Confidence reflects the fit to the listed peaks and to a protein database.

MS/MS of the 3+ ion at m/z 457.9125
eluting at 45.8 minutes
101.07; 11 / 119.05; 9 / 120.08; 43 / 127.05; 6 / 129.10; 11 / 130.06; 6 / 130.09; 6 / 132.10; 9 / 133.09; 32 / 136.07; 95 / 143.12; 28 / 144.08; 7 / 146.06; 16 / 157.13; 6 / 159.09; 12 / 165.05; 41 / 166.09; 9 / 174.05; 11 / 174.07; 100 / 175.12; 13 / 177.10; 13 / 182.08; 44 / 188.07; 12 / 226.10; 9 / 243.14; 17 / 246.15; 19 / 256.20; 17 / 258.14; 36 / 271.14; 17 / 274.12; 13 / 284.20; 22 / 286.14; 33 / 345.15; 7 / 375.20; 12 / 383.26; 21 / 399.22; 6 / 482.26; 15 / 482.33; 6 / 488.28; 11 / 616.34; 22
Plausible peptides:
  [Carbamidomethyl]-NVATEALGALEAR (doubtful, 35%)
Identified fragments:
144.08 → a1
175.12 → y1
243.14 → a2
246.15 → y2
271.14 → b2
375.20 → y3
488.28 → y4
616.34 → y6

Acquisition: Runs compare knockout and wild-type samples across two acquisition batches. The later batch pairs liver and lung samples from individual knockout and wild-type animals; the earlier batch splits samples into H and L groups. Digested with trypsin. Fragment ions were generated by HCD.